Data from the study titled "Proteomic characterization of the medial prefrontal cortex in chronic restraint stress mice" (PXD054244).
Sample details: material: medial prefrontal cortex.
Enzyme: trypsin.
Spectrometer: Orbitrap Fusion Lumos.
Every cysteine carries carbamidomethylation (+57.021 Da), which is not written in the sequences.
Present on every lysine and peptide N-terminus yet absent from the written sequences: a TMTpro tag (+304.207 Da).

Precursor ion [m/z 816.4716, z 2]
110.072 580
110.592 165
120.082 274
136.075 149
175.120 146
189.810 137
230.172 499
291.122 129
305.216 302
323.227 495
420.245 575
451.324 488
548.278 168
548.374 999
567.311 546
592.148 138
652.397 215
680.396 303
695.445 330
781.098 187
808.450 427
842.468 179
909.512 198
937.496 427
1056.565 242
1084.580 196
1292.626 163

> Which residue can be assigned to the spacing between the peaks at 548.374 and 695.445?
The difference is 147.071, which corresponds to phenylalanine (F), residue mass 147.068.

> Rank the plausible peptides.
DFIQEFPK
Probability: 99%

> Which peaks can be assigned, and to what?
y2 = 548.37, b1 = 420.25, b2 = 567.31, y1 = 451.32, b4 = 808.45, b5 = 937.50, y3 = 695.45, b3 = 680.40, whole tag = 305.22, imm. F = 120.08, a6 = 1056.57, a3 = 652.40, b6 = 1084.58

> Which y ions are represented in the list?
y1, y2 and y3.

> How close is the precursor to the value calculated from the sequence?
From the calculated m/z, 816.4681, an error of +4.3 ppm follows.